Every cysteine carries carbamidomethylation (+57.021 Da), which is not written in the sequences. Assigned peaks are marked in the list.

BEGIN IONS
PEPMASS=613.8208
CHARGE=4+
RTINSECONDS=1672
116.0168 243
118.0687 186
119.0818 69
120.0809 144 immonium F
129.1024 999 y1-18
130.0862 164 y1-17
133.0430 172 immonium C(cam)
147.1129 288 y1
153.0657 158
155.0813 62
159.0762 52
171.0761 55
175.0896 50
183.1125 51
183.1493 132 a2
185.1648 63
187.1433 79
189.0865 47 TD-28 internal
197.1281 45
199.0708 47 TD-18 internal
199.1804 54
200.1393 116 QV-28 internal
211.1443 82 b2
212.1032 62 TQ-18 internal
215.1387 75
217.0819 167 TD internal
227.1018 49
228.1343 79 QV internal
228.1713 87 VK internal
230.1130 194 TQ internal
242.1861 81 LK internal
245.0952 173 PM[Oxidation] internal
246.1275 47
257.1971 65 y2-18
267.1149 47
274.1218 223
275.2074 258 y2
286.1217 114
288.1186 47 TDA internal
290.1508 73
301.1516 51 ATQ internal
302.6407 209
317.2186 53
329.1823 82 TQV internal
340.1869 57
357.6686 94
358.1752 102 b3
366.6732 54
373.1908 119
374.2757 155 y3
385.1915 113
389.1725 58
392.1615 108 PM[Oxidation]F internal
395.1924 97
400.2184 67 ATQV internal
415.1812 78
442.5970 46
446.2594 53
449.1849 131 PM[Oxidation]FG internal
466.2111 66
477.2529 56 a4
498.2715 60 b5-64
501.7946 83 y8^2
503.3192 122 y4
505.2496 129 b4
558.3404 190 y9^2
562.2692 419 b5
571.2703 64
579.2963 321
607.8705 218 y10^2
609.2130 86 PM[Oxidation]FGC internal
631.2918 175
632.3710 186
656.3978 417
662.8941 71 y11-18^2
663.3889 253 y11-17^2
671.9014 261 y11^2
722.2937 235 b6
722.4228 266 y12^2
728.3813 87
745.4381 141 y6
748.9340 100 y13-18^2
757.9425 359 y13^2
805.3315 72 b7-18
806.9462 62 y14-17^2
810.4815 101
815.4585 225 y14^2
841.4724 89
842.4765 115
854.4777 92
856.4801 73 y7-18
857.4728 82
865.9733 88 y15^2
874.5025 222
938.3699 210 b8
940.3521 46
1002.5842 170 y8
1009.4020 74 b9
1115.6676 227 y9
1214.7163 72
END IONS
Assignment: LPM[Oxidation]FGCTDATQVLKELEEVKK
Est. probability: 98%
PTMs: oxidation on M3
Chemical formula: C107H178N26O35S2
Backbone bonds with an ion: 17 of 20
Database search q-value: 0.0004
Order not shown by the fragments: L1-P2, K14-E15, L16-E17

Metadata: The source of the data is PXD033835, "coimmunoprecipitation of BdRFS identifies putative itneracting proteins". Source organism: Brachypodium distachyon. Proteins were digested with trypsin. For these measurements the instrument was Q Exactive HF and fragmentation was done by HCD.